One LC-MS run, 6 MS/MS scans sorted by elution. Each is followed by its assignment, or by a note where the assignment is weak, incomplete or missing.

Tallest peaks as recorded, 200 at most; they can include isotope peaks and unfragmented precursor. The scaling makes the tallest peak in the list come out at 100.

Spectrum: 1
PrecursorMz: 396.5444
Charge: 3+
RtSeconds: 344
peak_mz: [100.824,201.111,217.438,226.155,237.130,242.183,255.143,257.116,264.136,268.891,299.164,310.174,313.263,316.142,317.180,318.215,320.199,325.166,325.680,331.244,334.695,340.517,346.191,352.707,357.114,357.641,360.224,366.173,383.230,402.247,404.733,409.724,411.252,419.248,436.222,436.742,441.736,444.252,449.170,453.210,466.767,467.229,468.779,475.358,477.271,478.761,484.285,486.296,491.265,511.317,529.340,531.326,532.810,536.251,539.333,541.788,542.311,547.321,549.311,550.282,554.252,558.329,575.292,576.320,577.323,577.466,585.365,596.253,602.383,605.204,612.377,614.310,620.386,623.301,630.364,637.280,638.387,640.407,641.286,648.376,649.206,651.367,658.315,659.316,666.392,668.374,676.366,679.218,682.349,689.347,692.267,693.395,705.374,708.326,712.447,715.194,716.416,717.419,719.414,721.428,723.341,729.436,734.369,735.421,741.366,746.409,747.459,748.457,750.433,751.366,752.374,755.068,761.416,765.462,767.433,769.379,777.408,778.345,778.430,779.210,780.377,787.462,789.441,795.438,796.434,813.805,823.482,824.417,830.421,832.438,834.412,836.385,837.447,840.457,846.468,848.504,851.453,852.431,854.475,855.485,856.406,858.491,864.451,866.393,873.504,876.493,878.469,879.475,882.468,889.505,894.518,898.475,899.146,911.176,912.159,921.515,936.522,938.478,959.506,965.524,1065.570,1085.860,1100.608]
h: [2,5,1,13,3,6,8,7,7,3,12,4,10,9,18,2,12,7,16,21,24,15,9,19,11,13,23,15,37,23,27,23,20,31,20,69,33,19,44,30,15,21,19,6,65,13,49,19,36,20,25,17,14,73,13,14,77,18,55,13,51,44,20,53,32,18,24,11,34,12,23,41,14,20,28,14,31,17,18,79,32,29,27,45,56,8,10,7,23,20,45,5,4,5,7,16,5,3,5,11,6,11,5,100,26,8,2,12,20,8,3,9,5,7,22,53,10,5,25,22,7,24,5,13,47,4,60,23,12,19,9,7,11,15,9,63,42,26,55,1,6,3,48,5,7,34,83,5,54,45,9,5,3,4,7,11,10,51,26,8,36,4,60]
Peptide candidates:
1. SEVHTSKLVTS | 0.99
Theoretical neutral mass: 1186.6194 Da
Backbone bonds with an ion: 9 of 10
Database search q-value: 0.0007
Cleavage: one end was not made by the enzyme
Peak labels: 317.180 = internal TSK, 366.173 = internal EVH, 419.248 = y4, 436.742 = y8(2+), 441.736 = b8(2+), 453.210 = b4, 477.271 = y9-H2O(2+), 491.265 = b9(2+), 529.340 = y5-H2O, 536.251 = b5-H2O, 541.788 = b10(2+), 554.252 = b5, 641.286 = b6, 735.421 = y7, 751.366 = b7-H2O, 752.374 = b7-H2O 13C, 769.379 = b7, 854.475 = y8-H2O, 855.485 = y8-H2O 13C, 864.451 = b8-H2O, 882.468 = b8, 1065.570 = b10-NH3, 1100.608 = y10

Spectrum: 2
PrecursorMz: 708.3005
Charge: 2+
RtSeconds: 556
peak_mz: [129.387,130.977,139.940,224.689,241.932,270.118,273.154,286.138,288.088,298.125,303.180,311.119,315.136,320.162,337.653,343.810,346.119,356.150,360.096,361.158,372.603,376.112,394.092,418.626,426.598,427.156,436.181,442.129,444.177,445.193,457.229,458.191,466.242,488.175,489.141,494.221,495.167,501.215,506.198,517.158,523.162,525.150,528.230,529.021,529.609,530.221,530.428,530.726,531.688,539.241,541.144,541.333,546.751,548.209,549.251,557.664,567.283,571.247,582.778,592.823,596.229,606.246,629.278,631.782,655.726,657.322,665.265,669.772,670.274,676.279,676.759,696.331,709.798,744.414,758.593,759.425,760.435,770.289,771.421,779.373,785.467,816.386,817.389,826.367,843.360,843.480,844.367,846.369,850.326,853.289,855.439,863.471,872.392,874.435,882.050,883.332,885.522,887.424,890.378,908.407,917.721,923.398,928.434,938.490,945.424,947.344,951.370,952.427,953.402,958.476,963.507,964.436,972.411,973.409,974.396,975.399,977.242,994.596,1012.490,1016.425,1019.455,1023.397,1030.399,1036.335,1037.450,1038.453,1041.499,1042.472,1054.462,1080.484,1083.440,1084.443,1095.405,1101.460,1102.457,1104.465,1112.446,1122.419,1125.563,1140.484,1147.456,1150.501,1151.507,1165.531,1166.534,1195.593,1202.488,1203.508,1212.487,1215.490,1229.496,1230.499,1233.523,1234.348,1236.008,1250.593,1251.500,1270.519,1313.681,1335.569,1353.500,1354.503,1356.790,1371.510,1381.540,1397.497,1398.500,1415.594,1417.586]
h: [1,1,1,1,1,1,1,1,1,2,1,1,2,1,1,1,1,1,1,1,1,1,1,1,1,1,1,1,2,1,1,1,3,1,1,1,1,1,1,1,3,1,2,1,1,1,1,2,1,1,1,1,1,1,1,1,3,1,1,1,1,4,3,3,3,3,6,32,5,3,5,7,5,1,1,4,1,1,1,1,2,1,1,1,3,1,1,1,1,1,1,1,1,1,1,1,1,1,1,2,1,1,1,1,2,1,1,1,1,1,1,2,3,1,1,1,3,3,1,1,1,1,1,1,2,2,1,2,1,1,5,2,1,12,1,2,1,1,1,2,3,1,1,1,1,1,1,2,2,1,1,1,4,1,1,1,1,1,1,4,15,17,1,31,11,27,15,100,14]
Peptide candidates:
1. WQEEM[Oxidation]ETYRQ | 0.90
Theoretical neutral mass: 1414.5823 Da
Backbone bonds with an ion: 8 of 9
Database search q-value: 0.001
Cleavage: one end was not made by the enzyme
Peak labels: 303.180 = y2, 427.156 = b3-NH3, 466.242 = y3, 567.283 = y4, 606.246 = y9-H2O(2+), 696.331 = y5, 779.373 = y6-CH4SO, 843.360 = y6, 844.367 = y6 13C, 908.407 = y7-CH4SO, 972.411 = y7, 973.409 = y7 13C, 1037.450 = y8-CH4SO, 1038.453 = y8-CH4SO 13C, 1083.440 = y8-H2O, 1084.443 = y8-H2O 13C, 1095.405 = b8-H2O, 1101.460 = y8, 1102.457 = y8 13C, 1212.487 = y9-NH3, 1229.496 = y9, 1230.499 = y9 13C, 1251.500 = b9-H2O, 1415.594 = prec

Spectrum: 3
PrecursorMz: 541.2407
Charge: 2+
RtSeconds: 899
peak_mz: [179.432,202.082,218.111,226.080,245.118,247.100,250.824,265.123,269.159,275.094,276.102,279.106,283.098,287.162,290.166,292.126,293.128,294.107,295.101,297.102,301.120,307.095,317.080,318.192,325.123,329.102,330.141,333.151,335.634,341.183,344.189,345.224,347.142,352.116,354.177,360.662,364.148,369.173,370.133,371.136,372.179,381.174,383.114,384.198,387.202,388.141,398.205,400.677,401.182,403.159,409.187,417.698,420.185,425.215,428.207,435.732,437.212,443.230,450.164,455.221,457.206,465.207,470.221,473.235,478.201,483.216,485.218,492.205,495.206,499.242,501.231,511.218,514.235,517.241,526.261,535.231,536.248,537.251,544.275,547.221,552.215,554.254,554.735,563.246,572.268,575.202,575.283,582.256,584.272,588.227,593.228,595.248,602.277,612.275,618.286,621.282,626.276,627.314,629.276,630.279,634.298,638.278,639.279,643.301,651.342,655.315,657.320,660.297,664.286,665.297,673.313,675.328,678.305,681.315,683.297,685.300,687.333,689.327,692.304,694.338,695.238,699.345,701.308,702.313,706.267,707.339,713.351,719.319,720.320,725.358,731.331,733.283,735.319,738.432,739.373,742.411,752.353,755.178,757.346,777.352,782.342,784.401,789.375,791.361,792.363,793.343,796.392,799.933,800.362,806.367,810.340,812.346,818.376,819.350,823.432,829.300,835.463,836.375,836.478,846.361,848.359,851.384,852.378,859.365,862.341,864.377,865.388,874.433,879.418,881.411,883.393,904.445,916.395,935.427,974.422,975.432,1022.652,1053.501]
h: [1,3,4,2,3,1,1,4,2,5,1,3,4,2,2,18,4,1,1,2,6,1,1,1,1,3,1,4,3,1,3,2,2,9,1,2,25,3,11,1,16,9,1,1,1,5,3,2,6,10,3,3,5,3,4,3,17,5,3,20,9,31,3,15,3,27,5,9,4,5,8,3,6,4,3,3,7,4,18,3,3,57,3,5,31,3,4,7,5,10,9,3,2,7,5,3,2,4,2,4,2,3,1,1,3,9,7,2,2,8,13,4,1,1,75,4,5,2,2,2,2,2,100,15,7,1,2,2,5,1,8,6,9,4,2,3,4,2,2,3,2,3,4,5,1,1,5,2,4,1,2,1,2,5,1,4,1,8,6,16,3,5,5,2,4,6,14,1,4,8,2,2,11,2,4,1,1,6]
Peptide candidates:
1. EGGGSLAEYQA | 0.99
Theoretical neutral mass: 1080.4724 Da
Backbone bonds with an ion: 6 of 10
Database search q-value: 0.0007
Cleavage: one end was not made by the enzyme
Peak labels: 202.082 = internal GGS, 218.111 = y2, 226.080 = b3-H2O, 283.098 = b4-H2O, 301.120 = b4, 364.148 = y3-NH3, 370.133 = b5-H2O, 371.136 = b5-H2O 13C, 381.174 = y3, 388.141 = b5, 473.235 = a6, 483.216 = b6-H2O, 492.205 = y4-H2O, 501.231 = b6, 544.275 = a7, 554.254 = b7-H2O, 563.246 = y5-H2O, 572.268 = b7, 673.313 = a8, 683.297 = b8-H2O, 694.338 = y6, 701.308 = b8, 702.313 = b8 13C, 836.375 = a9, 846.361 = b9-H2O, 864.377 = b9, 935.427 = y10-NH3, 974.422 = b10-H2O, 975.432 = b10-H2O 13C

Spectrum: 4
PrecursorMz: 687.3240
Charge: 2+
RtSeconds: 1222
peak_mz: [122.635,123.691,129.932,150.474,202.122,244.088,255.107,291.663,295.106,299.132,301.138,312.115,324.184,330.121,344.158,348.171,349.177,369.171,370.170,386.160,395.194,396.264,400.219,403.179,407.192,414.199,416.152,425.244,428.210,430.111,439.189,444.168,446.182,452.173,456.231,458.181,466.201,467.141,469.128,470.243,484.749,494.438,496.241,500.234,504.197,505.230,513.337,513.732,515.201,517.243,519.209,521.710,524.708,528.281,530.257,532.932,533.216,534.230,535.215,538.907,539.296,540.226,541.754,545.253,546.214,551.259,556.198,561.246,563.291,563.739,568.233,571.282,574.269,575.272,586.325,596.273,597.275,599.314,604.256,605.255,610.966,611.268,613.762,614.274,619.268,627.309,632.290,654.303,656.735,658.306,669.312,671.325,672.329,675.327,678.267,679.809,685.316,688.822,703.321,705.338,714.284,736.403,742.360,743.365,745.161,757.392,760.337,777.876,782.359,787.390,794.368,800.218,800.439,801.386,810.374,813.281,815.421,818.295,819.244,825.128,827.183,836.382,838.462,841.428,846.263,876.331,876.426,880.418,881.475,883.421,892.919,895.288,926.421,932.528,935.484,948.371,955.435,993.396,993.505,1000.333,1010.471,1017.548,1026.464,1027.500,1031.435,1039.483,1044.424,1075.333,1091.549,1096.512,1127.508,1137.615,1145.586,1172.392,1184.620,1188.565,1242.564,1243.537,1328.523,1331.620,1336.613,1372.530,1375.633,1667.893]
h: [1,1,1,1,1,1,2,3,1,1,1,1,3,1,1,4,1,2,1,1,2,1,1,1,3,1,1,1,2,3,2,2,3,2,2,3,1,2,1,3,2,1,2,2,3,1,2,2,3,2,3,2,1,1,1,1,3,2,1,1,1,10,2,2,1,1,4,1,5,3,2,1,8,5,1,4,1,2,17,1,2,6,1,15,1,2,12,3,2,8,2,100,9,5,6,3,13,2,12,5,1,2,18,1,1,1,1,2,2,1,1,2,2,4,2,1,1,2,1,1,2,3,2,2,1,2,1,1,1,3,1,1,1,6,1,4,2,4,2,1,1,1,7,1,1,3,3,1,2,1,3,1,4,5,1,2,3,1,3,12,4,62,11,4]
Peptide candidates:
1. SAASSEVAPPETDI | 0.99
Theoretical neutral mass: 1372.6358 Da
Backbone bonds with an ion: 7 of 13
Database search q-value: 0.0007
Cleavage: one end was not made by the enzyme
Peak labels: 299.132 = b4-H2O, 348.171 = y3, 349.177 = y3 13C, 386.160 = b5-H2O, 403.179 = internal SSEV, 515.201 = b6-H2O, 533.216 = b6, 540.226 = internal PPETD, 574.269 = y5, 575.272 = y5 13C, 614.274 = b7-H2O, 632.290 = b7, 671.325 = y6, 672.329 = y6 13C, 675.327 = a8, 685.316 = b8-H2O, 703.321 = b8, 742.360 = y7, 743.365 = y7 13C, 782.359 = b9-H2O, 841.428 = y8, 1026.464 = b11, 1039.483 = y10-H2O, 1127.508 = b12, 1242.564 = b13

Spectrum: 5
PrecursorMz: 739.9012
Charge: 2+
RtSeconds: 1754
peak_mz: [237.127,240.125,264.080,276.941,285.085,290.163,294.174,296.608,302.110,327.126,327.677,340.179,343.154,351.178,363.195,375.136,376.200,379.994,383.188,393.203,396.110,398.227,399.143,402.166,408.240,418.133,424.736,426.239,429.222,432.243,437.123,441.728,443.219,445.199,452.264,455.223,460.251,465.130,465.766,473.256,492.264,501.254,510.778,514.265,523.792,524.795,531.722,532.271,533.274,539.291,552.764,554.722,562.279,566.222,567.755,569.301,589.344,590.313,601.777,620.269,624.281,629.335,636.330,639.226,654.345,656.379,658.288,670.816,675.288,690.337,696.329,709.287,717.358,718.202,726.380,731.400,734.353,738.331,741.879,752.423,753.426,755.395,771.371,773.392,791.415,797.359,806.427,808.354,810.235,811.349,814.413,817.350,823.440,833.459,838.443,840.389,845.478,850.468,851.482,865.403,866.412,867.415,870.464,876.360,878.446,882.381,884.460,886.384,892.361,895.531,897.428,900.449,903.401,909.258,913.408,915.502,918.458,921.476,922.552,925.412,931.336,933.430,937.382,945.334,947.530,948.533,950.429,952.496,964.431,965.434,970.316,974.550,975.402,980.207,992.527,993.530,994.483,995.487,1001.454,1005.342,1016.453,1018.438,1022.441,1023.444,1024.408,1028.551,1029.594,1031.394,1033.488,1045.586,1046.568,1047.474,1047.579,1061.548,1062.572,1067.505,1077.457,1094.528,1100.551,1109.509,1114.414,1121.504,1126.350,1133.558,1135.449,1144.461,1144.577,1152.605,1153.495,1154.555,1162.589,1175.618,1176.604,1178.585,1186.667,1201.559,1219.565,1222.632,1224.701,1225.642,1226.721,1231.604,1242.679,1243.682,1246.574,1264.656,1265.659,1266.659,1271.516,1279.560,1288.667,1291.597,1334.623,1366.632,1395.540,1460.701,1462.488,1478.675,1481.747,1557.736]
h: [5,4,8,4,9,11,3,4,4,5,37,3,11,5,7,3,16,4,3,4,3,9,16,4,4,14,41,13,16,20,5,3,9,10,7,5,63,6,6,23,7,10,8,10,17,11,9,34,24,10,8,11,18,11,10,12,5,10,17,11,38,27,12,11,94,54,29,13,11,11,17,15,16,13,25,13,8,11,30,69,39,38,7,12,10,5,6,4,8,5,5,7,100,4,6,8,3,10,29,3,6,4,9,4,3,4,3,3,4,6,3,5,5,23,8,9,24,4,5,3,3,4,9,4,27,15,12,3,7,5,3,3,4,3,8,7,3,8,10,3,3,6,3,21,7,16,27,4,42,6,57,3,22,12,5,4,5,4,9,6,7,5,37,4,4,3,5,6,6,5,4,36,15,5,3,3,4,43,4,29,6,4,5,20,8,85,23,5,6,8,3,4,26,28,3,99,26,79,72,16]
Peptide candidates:
1. PVPPPPAPPPPPTFA | 0.65
2. anything else | 0.35
Peak labels: 237.127 = y2, 514.265 = y5-H2O, 532.271 = y5, 533.274 = y5 13C, 629.335 = y6, 656.379 = b7, 726.380 = y7, 731.400 = prec-NH3(2+), 823.440 = y8, 850.468 = b9, 947.530 = b10, 948.533 = b10 13C, 1242.679 = b13, 1264.656 = y13-H2O, 1265.659 = y13-H2O 13C, 1266.659 = y13-H2O 13C2

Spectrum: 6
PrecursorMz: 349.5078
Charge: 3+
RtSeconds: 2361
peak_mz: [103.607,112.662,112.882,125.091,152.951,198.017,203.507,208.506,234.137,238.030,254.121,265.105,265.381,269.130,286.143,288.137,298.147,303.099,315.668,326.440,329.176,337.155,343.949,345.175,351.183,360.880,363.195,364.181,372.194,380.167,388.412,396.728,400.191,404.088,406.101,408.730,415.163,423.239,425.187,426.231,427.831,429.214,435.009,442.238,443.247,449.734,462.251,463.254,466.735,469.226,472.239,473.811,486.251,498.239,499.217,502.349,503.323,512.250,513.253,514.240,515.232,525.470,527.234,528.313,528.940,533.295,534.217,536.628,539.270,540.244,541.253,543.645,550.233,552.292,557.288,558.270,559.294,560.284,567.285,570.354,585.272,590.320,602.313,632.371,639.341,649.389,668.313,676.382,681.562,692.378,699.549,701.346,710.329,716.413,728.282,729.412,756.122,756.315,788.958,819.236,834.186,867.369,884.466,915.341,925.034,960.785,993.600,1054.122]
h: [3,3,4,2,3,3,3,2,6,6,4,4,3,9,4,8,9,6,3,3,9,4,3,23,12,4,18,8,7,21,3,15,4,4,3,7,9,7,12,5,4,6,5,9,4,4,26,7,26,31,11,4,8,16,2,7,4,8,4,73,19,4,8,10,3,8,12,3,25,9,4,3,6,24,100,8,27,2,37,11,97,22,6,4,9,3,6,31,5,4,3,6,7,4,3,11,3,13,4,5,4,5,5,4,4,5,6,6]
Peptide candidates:
1. NREGGAVESK | 0.90
Theoretical neutral mass: 1045.5152 Da
Backbone bonds with an ion: 5 of 9
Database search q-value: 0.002
Cleavage: one end was not made by the enzyme
Peak labels: 254.121 = b2-NH3, 345.175 = y3-H2O, 372.194 = a3, 400.191 = b3, 462.251 = y4, 463.254 = y4 13C, 466.735 = y9(2+), 514.240 = b5, 533.295 = y5, 585.272 = b6, 590.320 = y6

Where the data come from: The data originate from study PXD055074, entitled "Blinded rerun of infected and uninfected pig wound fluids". Organism of origin: Sus scrofa domesticus. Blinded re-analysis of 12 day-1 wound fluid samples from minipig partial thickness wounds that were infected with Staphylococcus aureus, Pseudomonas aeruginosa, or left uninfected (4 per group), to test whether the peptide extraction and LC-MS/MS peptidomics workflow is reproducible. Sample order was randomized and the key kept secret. Recorded for this sample: material: wound fluid from dressing; time: 24 hours post infection (day 1); extract: endogenous peptides (30 kDa filtrate). Protein digestion was performed with trypsin. Data acquired on timsTOF HT.